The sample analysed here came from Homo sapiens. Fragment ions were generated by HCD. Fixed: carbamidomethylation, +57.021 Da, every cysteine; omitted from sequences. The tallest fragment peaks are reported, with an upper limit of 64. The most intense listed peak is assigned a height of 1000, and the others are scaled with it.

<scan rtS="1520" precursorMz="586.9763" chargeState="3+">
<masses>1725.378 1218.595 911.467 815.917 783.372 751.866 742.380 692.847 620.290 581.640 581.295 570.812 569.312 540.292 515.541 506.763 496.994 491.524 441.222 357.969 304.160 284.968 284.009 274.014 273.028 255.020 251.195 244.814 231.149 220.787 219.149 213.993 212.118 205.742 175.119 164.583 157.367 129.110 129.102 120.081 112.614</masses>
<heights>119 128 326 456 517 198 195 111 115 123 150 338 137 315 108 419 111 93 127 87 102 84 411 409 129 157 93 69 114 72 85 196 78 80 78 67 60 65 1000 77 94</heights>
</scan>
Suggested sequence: KKFVEDTKNEVHER
Confidence: secure, 99%
Molecular formula: C76H123N23O25 | Precursor mass error: +0.6 ppm | Bonds covered: 9 of 13 | Protein match: Carbonyl reductase [NADPH] 3 (CBR3, O75828) | Location: 173-186 | Observed mass: 1757.907 Da
Assigned peaks: 120.081 (Imm-F); 129.102 (b2++); 175.119 (y1+); 304.160 (y2+); 441.222 (y3+); 506.763 (y8++); 540.292 (y4+); 581.295 (precursor-NH3+++); 620.290 (y10-NH3++); 751.866 (y12++); 783.372 (y6+); 815.917 (y13++); 911.467 (y7+)